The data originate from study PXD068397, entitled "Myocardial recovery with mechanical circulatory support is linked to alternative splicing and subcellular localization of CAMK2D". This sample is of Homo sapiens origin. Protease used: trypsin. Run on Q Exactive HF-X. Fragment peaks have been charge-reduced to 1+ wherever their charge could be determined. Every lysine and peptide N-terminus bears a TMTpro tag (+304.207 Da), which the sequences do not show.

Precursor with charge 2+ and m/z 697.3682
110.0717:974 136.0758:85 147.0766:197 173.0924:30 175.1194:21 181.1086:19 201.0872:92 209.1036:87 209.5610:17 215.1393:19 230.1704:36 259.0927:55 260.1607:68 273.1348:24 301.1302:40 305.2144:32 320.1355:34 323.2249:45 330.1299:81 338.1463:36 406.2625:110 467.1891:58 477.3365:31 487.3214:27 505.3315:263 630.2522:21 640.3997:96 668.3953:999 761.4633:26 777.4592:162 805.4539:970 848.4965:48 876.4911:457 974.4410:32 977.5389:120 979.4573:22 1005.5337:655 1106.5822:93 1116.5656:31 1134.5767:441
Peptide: TVYHAEEIQ - 0.99
Modified residues: only the fixed ones; Elemental formula: C56[13C]7H97N13[15N]2O20; Mass error: +0.6 ppm; Bond coverage: 8 of 8; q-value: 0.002; Protein: Cysteine and glycine-rich protein 3 (CSRP3, P50461); Position in protein: 16-24; Organism: Homo sapiens; Cleavage: one end was not made by the enzyme
Labelled peaks:
m/z 147.0766: y1+
m/z 260.1607: y2+
m/z 406.2625: b1+
m/z 505.3315: b2+
m/z 668.3953: b3+
m/z 805.4539: b4+
m/z 876.4911: b5+
m/z 1005.5337: b6+
m/z 1134.5767: b7+
m/z 487.3214: b2-H2O+
m/z 1116.5656: b7-H2O+
m/z 477.3365: a2+
m/z 640.3997: a3+
m/z 777.4592: a4+
m/z 848.4965: a5+
m/z 977.5389: a6+
m/z 1106.5822: a7+
m/z 173.0924: int AE-CO
m/z 181.1086: int HA-CO
m/z 201.0872: int AE
m/z 209.1036: int HA
m/z 259.0927: int EE
m/z 273.1348: int YH-CO
m/z 301.1302: int YH
m/z 320.1355: int HAE-H2O
m/z 330.1299: int AEE
m/z 338.1463: int HAE
m/z 467.1891: int HAEE
m/z 110.0717: H immonium
m/z 136.0758: Y immonium
m/z 305.2144: cleaved tag